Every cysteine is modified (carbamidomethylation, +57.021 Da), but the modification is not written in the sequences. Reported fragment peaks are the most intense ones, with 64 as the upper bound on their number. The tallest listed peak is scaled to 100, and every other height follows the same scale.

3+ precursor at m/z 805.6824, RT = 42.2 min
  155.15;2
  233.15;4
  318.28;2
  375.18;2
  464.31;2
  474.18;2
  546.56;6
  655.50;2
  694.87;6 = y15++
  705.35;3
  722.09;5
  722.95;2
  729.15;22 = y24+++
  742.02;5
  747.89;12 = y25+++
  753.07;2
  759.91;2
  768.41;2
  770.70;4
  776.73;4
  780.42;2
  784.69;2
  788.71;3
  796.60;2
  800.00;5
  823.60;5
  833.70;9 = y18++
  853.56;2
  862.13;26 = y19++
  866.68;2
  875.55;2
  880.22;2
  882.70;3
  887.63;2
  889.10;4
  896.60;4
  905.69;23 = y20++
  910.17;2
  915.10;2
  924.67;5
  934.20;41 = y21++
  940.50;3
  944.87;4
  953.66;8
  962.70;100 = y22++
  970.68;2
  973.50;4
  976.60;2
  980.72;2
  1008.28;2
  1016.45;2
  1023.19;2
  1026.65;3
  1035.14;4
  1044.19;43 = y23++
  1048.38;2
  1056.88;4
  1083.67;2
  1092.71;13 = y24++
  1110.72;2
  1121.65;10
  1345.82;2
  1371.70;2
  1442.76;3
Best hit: SSGPYGGSGGGYGGSGSGSSYGGGRRF (0.90)
PTMs: none
Theoretical neutral mass: 2414.0272 Da
Bond coverage: 9 of 26
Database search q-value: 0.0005
From protein: Heterogeneous nuclear ribonucleoprotein A1 isoform X1 (HNRNPA1, A0A6J0SUQ6)
Position in protein: 339-365
Protein's organism: Pogona vitticeps
Observed mass: 2414.025 Da
Stretches of unproven order: G10-Y12, G13-F27

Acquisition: The biological material was derived from Pogona vitticeps. Enzyme: trypsin. Acquisition instrument: Orbitrap Fusion Lumos. The fragment scans are low resolution (about ±0.5 m/z).